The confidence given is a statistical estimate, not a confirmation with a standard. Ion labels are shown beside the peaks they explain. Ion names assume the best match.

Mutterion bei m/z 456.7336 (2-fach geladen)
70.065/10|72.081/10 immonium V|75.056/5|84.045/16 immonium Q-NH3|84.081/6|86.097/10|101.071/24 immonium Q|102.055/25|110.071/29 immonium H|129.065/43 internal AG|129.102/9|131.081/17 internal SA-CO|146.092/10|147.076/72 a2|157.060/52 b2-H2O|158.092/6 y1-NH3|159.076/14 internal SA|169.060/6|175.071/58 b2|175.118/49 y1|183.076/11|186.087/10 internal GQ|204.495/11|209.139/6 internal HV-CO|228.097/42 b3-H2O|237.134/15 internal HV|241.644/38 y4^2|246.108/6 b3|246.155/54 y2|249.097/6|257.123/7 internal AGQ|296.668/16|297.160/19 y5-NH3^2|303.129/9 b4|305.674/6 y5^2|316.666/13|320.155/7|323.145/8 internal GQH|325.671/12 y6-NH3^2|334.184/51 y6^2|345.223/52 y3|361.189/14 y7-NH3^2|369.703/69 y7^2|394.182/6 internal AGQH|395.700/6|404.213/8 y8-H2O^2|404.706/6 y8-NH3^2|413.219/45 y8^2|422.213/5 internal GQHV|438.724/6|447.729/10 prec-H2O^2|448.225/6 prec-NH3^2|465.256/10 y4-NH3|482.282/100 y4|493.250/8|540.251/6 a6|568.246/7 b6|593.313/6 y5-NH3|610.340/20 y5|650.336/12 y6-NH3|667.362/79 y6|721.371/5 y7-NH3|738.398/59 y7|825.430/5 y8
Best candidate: SSAGQHVAR
Reliability: 0.99
Other possibilities: nothing close
Theoretical neutral mass: 911.4573 Da
Precursor error: -5.1 ppm
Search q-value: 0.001
Protein's organism: Mus musculus
Cleavage: one end was not made by the enzyme
Order not fixed by the main ion series: none

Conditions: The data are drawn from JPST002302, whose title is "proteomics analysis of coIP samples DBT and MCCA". The sample material stems from Mus musculus. Heart lysates in RIPA buffer immunoprecipitated with anti-DBT, anti-MCCA or IgG on protein G beads; tryptic peptides analysed label-free by nanoLC C18 on Q Exactive HF, positive ESI, data-dependent acquisition. Sample conditions: genotype: wild type; treatment: anti-MCCA antibody pull-down. The enzyme used for digestion was trypsin. Spectra were acquired by HCD fragmentation.